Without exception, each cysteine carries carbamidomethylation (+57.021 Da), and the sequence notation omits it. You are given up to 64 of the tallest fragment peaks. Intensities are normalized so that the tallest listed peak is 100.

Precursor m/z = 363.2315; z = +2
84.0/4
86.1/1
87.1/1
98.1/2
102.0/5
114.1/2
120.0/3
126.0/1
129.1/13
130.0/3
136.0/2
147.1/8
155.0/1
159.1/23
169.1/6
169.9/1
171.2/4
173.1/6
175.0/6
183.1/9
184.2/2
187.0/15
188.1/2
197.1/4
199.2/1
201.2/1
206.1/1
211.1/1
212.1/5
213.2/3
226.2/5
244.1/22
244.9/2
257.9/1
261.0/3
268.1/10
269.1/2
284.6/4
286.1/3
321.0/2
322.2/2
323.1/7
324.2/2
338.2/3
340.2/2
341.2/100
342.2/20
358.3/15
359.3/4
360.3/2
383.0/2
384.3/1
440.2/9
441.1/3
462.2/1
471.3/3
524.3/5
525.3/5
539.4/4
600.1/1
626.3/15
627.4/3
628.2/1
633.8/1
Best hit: VSVVPPK
Conf.: very strong
Modified residues: none
Formula: C34H60N8O9
Precursor error: +0.2 ppm
Backbone bonds with an ion: 6 of 6
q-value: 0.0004
Taxon: Homo sapiens
Measured neutral mass: 724.448 Da
Residues whose order the peaks leave open: none
Fragment annotation:
- y1+, 147.1
- y2+, 244.1
- y3+, 341.2
- y4+, 440.2
- y5+, 539.4
- y6+, 626.3
- b2+, 187.0
- b3+, 286.1
- y1-H2O+, 129.1
- y2-H2O+, 226.2
- y3-H2O+, 323.1
- b2-H2O+, 169.1
- b3-H2O+, 268.1
- a2+, 159.1
- y4+ M+1, 441.1
- y6+ M+1, 627.4

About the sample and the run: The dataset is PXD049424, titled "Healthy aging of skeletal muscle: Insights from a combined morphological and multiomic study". The sample material stems from Homo sapiens. Sample details: material: skeletal muscle biopsy; clinical group: healthy (no neuromuscular disorder); extract: whole tissue protein lysate, tryptic digest. Peptides were produced with trypsin as the protease. Spectra were acquired by HCD fragmentation; the instrument was Orbitrap Fusion Lumos. Expect fragment mass errors of up to 0.5 m/z.